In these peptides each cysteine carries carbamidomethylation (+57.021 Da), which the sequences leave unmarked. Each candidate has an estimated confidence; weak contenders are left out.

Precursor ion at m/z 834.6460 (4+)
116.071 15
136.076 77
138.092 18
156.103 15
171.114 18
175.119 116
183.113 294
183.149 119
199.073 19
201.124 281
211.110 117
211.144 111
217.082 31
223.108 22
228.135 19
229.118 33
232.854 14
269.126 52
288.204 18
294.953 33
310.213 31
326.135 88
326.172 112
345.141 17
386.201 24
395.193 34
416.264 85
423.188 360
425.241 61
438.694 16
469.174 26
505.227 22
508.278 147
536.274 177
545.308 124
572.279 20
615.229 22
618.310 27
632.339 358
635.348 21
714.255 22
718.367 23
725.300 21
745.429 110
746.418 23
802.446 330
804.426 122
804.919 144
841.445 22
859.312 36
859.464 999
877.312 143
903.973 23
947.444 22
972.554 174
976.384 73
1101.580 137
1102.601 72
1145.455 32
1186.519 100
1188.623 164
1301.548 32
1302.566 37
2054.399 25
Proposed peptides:
  EVDPLVYNMSHEDPGNVSYSEIGGLSEQIR with an M+1 precursor (0.90)
Mods: none
Monoisotopic mass: 3333.5460 Da
Share of listed intensity explained: 72%
Bond coverage: 12 of 29
From protein: 26S proteasome regulatory subunit 10B (PSMC6, P62333)
Measured neutral mass: 3334.555 Da (M+1 peak)
Residues whose order the peaks leave open: E1-V2, D3-Y19
Ions assigned:
175.119,y1
288.204,y2
416.264,y3
545.308,y4
632.339,y5
745.429,y6
802.446,y7
859.464,y8
972.554,y9
1101.580,y10
1188.623,y11
229.118,b2
841.445,y8-H2O
211.110,b2-H2O
326.135,b3-H2O
423.188,b4-H2O
536.274,b5-H2O
635.348,b6-H2O
201.124,a2
171.114,internal IG
183.149,internal PL-CO
199.073,internal SE-H2O
211.144,internal PL
217.082,internal SE
228.135,internal IGG
269.126,internal PGN
310.213,internal PLV
326.172,internal DPL
345.141,internal SEQ
425.241,internal VDPL
718.367,internal PLVYNM
136.076,imm Y

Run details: The biological material was derived from Homo sapiens. The digest was prepared with trypsin. The spectra were recorded with HCD fragmentation.